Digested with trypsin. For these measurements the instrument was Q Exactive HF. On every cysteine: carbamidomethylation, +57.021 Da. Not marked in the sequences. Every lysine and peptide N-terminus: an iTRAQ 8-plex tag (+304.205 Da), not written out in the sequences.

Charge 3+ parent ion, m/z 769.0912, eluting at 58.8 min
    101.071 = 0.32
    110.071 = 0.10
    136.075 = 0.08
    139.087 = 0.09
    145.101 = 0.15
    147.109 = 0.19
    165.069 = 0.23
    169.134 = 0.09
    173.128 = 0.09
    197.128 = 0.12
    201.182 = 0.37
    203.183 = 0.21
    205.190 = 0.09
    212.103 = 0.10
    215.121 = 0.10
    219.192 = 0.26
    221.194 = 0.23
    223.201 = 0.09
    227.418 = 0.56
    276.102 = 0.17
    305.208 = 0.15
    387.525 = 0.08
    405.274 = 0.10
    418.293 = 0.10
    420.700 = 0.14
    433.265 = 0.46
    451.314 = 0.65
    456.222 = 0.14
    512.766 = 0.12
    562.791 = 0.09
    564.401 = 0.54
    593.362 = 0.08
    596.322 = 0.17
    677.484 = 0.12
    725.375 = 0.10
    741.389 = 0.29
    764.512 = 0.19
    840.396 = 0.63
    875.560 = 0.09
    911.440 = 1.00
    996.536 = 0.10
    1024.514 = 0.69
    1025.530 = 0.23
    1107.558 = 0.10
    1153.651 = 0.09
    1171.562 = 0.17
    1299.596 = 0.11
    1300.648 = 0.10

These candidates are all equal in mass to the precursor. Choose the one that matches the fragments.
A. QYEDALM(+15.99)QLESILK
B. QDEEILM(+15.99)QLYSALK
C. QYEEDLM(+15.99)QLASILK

Candidate A, QYEDALM(+15.99)QLESILK.

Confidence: near certain, 99%
Fragment assignments:
911.44	b5
1024.51	b6
451.31	y1
840.40	b4
564.40	y2
433.27	b1
101.07	imm. Q
764.51	y4
596.32	b2
1171.56	b7
305.21	whole tag
677.48	y3
1299.60	b8
725.38	b3
405.27	a1
1107.56	b7-64
875.56	y5-18
136.08	imm. Y